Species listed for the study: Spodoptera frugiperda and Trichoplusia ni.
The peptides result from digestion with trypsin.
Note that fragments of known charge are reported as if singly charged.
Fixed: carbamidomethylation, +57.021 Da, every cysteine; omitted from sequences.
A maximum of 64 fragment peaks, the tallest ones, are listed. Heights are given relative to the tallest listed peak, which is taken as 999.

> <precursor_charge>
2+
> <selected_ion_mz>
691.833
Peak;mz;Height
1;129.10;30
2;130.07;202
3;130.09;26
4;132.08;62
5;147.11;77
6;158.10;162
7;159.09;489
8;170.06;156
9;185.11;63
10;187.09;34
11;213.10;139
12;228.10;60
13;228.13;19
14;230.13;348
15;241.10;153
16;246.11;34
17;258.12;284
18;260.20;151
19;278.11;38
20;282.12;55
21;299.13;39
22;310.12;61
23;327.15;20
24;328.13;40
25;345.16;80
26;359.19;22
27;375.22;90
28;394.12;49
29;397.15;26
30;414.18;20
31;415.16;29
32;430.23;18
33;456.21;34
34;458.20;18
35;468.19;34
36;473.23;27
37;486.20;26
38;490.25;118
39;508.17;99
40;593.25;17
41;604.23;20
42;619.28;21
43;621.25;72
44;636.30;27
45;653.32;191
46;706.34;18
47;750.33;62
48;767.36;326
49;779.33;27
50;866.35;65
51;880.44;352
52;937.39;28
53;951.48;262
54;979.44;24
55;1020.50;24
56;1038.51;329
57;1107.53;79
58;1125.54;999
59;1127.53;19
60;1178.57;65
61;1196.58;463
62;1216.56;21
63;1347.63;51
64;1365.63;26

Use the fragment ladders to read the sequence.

Since the precursor at m/z 691.833 has charge 2+, its neutral mass is 1381.651 Da.

Start at 19.018 (water plus a proton) and follow the y series from the C-terminus:
y1 147.11: +128.09 = K
y2 260.20: +113.09 = L/I
y3 375.22: +115.02 = D
y4 490.25: +115.03 = D
y5 653.32: +163.07 = Y
y6 767.36: +114.04 = N
y7 880.44: +113.08 = L/I
y8 951.48: +71.04 = A
y9 1038.51: +87.03 = S
y10 1125.54: +87.03 = S
y11 1196.58: +71.04 = A
Intact peptide (MH+) less the final y ion: 186.08 = W

b series, read from the N-terminus, starting from a proton (1.007):
b2 258.12: +257.11 = possibly A + W, or E + Q (order not shown)
b3 345.16: +87.04 = S

Match = WASSALNYDDIK, mass (calc.) = 1381.651 Da. These steps cannot tell L from I.

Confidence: firm
Fragment annotation:
129.10 y1-H2O
130.09 y1-NH3
147.11 y1
159.09 imm(W)
228.10 int(ASS-H2O)
228.13 int(LN)
230.13 a2
246.11 int(ASS)
258.12 b2
260.20 y2
278.11 int(NY)
327.15 b3-H2O
345.16 b3
359.19 int(SSAL)
375.22 y3
394.12 int(YDD)
414.18 b4-H2O
490.25 y4
508.17 int(NYDD)
653.32 y5
750.33 y6-NH3
767.36 y6
880.44 y7
951.48 y8
1020.50 y9-H2O
1038.51 y9
1107.53 y10-H2O
1125.54 y10
1178.57 y11-H2O
1196.58 y11